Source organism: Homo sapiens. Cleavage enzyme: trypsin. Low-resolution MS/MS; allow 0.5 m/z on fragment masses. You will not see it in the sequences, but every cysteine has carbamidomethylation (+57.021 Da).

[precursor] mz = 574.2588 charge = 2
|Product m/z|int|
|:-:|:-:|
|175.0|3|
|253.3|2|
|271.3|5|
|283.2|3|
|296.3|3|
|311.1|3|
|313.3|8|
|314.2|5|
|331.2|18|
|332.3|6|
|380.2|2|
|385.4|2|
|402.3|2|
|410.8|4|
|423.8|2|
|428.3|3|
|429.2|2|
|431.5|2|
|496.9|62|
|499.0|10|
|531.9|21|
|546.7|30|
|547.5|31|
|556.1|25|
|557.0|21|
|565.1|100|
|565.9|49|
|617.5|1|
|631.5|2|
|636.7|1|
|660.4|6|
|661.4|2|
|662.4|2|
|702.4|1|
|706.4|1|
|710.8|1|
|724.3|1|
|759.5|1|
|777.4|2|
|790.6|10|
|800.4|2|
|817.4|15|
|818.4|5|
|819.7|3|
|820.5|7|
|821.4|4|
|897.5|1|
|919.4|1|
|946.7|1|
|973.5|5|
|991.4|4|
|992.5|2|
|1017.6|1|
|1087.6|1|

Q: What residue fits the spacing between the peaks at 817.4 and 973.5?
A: The step is 156.1; arginine (R) has residue mass 156.1 and matches it.

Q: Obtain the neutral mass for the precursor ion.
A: Subtract 1.00728 from the m/z and multiply the result by 2: 1146.503 Da.

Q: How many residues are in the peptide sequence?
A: The peptide has 9 residues.

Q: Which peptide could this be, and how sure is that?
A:
1) (+26)-QGVCCADRR, probability 0.90

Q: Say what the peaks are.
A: {"175.0": "y1", "283.2": "a3", "311.1": "b3", "313.3": "y2-18", "331.2": "y2", "428.3": "y3-18", "565.1": "precursor-18(2+)", "631.5": "b5", "660.4": "y5-17", "661.4": "y5-17+i", "800.4": "b7-17", "817.4": "b7", "818.4": "b7+i", "973.5": "b8"}